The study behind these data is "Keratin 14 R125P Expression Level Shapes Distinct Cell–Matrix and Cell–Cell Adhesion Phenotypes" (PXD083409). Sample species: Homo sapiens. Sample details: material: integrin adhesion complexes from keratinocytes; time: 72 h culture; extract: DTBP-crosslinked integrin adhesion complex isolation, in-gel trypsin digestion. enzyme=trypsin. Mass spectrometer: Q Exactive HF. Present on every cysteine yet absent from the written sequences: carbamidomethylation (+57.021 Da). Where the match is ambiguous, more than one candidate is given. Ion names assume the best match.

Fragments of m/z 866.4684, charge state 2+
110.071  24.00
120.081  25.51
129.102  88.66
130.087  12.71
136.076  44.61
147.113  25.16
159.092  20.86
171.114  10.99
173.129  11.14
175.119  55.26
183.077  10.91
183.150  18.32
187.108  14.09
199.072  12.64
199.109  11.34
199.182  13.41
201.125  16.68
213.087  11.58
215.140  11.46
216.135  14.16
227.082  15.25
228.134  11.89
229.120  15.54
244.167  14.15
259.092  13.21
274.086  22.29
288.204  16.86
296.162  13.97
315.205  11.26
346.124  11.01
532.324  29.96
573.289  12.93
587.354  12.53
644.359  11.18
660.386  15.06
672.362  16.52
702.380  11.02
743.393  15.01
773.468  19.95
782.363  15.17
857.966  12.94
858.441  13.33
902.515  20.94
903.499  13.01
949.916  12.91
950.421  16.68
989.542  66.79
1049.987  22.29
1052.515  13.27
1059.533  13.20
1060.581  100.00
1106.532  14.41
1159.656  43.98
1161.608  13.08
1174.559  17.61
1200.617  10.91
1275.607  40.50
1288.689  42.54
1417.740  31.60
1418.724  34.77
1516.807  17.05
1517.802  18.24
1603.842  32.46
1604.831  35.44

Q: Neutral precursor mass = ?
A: M = (m/z − 1.00728) × 2 = 1730.922 Da.

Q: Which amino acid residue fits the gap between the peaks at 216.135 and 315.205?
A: Observed 99.070, residue mass 99.068, matched to valine (V).

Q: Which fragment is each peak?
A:
y1+: 175.119
y2+: 288.204
y4+: 532.324
y5+: 660.386
y6+: 773.468
y7+: 902.515
y8+: 989.542
y9+: 1060.581
y10+: 1159.656
y11+: 1288.689
y12+: 1417.740
y13+: 1516.807
y14+: 1603.842
b2+: 216.135
b3+: 315.205
b5+: 573.289
b6+: 672.362
b7+: 743.393
b11+: 1200.617
b2-NH3+: 199.109
precursor-NH3++: 857.966
internal-VA: 171.114
internal-SV: 187.108
internal-VE-CO: 201.125
internal-VE: 229.120
internal-EE: 259.092
imm(F): 120.081
y13+ isotope: 1517.802

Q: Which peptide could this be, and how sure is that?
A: KSVEEVASEIQPFLR
Confidence: 99%
Next best: n/a

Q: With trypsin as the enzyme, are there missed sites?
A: Count: 1. Location: after K1.

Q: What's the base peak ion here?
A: m/z 1060.581 represents y9+, namely the last 9 residues (ASEIQPFLR), charge 1+.